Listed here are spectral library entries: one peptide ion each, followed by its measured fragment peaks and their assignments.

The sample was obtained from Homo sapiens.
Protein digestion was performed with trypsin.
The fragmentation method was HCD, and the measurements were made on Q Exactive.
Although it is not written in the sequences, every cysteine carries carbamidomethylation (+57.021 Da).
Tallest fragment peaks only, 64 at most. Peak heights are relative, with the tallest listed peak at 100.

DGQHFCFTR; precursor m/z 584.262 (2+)
84.045 17 immonium Q-17
84.082 32
86.098 100
87.057 10
88.040 7 a1
101.072 22 immonium Q
102.056 15
104.054 6
110.073 62 immonium H
120.082 59 immonium F
129.104 46
130.087 12
131.120 18
136.077 30
147.115 21
157.099 5
158.095 6 y1-17
159.074 6
172.074 7
173.058 6 b2
175.121 27 y1
185.095 11
187.073 13
190.085 9
201.126 22
213.089 6
219.152 9
225.122 7
227.107 8
229.124 6
240.140 10
242.155 12
248.163 19
258.153 6
334.143 10
335.146 10
356.148 9
373.227 10
410.186 7
423.245 6
434.207 39 y6^2+
438.173 9
489.233 7 y7-18^2+
489.728 9
515.325 5
526.746 13 y8^2+
531.307 5
567.242 6 b5-18
575.750 10 precursor-17^2+
576.261 6
621.335 7
631.357 6
632.367 6
649.319 9
730.343 39 y5
732.402 9
733.411 19
734.413 20
755.416 7
777.380 7
833.484 6
867.402 19 y6
940.441 7
1026.592 9
ID confidence: 0.99

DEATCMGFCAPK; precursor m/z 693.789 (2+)
101.072 81
110.072 10
120.082 21 immonium F
129.104 34 y1-18
130.087 12 y1-17
147.114 32 y1
159.077 24
175.121 12
187.073 44
201.126 59
204.099 18
211.963 10
217.085 26 a2
229.121 11
234.148 10
244.169 31 y2
245.079 52 b2
260.197 20
263.104 18
287.104 11
315.133 89
316.117 22 b3
331.201 91
389.154 12
400.191 13
408.192 9
417.161 11 b4
428.217 24
431.267 86
434.171 48
446.230 34
484.224 9
502.227 21
519.264 35
529.259 10
530.233 15
545.300 16
546.296 12
547.258 32
580.281 14
592.320 9
604.800 11
622.303 9 y5
630.313 10
675.359 18
676.345 27
679.333 31 y6
715.404 16
718.319 10
772.424 40
810.371 25 y7
815.376 28
839.403 9
873.478 50
874.465 10
924.471 11
929.485 9
960.512 100
970.411 26 y8
1071.459 21 y9
1073.589 48
1074.579 11
1142.499 13 y10
1159.540 22
ID confidence: 0.99

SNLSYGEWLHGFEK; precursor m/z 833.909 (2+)
120.082 26 immonium F
129.103 35 y1-18
130.088 11 y1-17
136.077 28 immonium Y
147.114 20 y1
157.136 9
169.101 8
175.122 15
185.058 8 b2-17
185.131 12
197.131 10
200.143 8 internal NL-28
201.128 13 internal LS
202.085 100 b2
204.138 12
213.089 9
214.159 11
215.144 9
216.101 9
228.136 10 internal NL
242.152 9
272.177 17
314.175 13
315.171 27 b3
343.240 10
357.183 12
380.195 9
384.193 16 b4-18
385.182 12 b4-17
434.243 13
480.247 23 y4
484.333 35
547.288 8
617.314 41 y5
618.343 16
623.302 8
676.821 8 y11^2+
689.385 12
714.356 9
730.397 11 y6
733.350 8
774.422 9
815.406 9
816.421 18
823.437 8
824.401 13
825.918 9
827.426 11
903.508 13
916.476 19 y7
921.515 9
1045.512 9 y8
1052.501 8
1089.556 23
1090.575 10
1094.583 12
1102.542 43 y9
1156.584 13
1157.616 9
1169.625 9
1200.635 9
1265.615 34 y10
1266.637 19
1352.639 41 y11
ID confidence: 0.99

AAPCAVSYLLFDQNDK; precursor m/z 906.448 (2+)
129.104 16 y1-18
136.078 24 immonium Y
147.114 21 y1
175.121 14
201.126 17
212.002 15
229.122 29
230.097 25
238.121 19
244.167 18
251.156 11
258.094 47
274.122 13
310.177 11
328.191 33
329.130 69 internal APC
341.224 62
376.183 12 y3
400.196 24
427.253 12
428.200 51 internal PCAV
471.216 12 b5
487.221 19 y4-17
504.251 18 y4
539.284 11
570.274 14 b6
600.309 11
619.279 30 y5
766.346 40 y6
791.372 15
822.412 27
835.410 45 y14^2+
879.440 49 y7
880.429 16
897.447 10 precursor-18^2+
921.477 13
992.518 40 y8
993.494 15
1006.067 11
1006.521 30
1036.502 16
1076.522 19
1077.563 42
1078.545 41
1079.561 33
1080.531 11
1155.598 29 y9
1156.558 12
1178.591 16
1179.552 14
1222.596 54
1223.630 27
1225.591 12 y10-17
1242.620 100 y10
1341.696 37 y11
1342.646 21
1362.623 10
1365.675 12
1369.635 50
1412.736 38 y12
1413.651 24
1468.695 18
1489.722 14
1572.730 11 y13
ID confidence: 0.99

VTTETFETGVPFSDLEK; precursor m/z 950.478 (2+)
136.077 18
147.114 9 y1
173.131 6 a2
175.121 6
183.116 7 b2-18
199.183 18
201.127 9 b2
213.090 6 internal TE-18
227.178 13
231.101 6 internal TE
233.170 17
284.166 11 b3-18
314.136 7
350.144 8
378.176 5
389.226 6
415.196 8
431.249 6
433.190 5
447.201 7
502.312 7
504.275 6 y4
514.261 7 b5-18
532.275 7 b5
544.253 5
560.272 6
591.307 10 y5
614.400 11
643.314 6
661.332 6 b6-18
689.325 12 internal PFSDLE
772.372 5
813.409 7
817.414 7 y7-18
835.430 100 y7
837.416 8
841.420 6 y15-18^2+
851.447 8
909.468 5
932.482 5
934.499 11 y8
948.447 8 b9-18
966.471 6
978.498 6
978.986 6
979.461 5
980.490 8
991.514 31 y9
1052.021 12
1052.989 6
1081.563 13
1092.568 28 y10
1196.639 8
1203.601 6 y11-18
1208.567 6
1210.604 16
1221.616 25 y11
1260.669 6
1323.666 14
1368.675 22 y12
1469.736 19 y13
1509.741 12
1510.702 7
1672.831 5
ID confidence: 0.99

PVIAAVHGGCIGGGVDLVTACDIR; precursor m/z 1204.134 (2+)
169.135 11 a2
175.121 22 y1
197.131 19 b2
288.206 89 y2
300.993 9
310.214 19 b3
339.207 11
372.227 11
381.251 18 b4
383.180 10
424.297 11 a5
452.293 61 b5
523.363 10 a6
551.364 40 b6
634.310 10 y5
660.428 14
661.388 11
665.306 15
688.421 44 b7
689.400 21
735.349 32 y6
745.438 20 b8
758.414 16
834.412 15 y7
879.367 22
928.946 49 y18^2+
947.501 41 y8
962.497 17 b10
976.442 9
978.479 17 y19^2+
1013.989 9 y20^2+
1014.490 13 y20^2+ iso1
1049.510 14 y21^2+
1062.521 13 y9
1075.586 17 b11
1076.549 11
1106.038 13 y22^2+
1195.089 15 precursor-18^2+
1196.124 19
1218.589 11
1275.621 11 y12
1291.645 14
1332.669 41 y13
1445.731 14 y14
1446.714 9
1460.712 24 b16
1567.688 24
1569.671 20
1605.739 9
1606.771 10
1662.765 27 y16
1668.776 9
1672.847 16
1673.873 14
1719.789 100 y17
1720.814 72
1721.841 29
1856.842 69 y18
1857.878 57
1955.910 13 y19
1956.947 11
2026.878 9
2119.804 18
2121.165 17
ID confidence: 0.99